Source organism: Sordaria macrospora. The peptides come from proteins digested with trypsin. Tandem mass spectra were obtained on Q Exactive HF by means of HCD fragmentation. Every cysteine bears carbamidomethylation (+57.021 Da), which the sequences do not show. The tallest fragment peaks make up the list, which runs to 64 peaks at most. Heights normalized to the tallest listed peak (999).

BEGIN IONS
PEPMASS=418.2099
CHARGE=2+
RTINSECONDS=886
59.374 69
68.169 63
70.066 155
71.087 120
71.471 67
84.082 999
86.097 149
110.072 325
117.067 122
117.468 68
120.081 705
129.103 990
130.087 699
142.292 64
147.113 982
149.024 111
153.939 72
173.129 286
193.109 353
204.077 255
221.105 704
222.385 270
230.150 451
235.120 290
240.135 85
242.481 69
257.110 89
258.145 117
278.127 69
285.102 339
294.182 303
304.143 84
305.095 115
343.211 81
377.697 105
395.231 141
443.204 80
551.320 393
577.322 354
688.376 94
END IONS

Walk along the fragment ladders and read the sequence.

A neutral mass of 834.405 Da follows from the precursor at m/z 418.2099 with charge 2+.

y ladder as read from the C-terminus, with water plus a proton (19.018) as the base:
y1 147.113: +128.095 = K
y2 294.182: +147.069 = F
y3 395.231: +101.049 = T
y(n) 551.320: +156.089 = tentatively R, or G + V, order unknown
y(n) 688.376: +137.056 = H
Final y -> MH+: 147.04 = M(+15.99)

What the steps support is M(+15.99)H<156.089>TFK; they leave the rest open.

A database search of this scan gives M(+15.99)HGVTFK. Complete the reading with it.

Gap 156.089 -> GV (156.090)
Calculated mass 834.406 Da; observed 834.405 Da.

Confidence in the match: 0.99
Peak labels:
ion	m/z
Imm-K-17	84.08
Imm-H	110.07
Imm-F	120.08
y1-18	129.10
y1-17	130.09
y1	147.11
b2-64	221.11
internal GVT-18	240.14
a2	257.11
internal GVT	258.15
b3-64	278.13
b2	285.10
y2	294.18
y3	395.23
y5	551.32
y6	688.38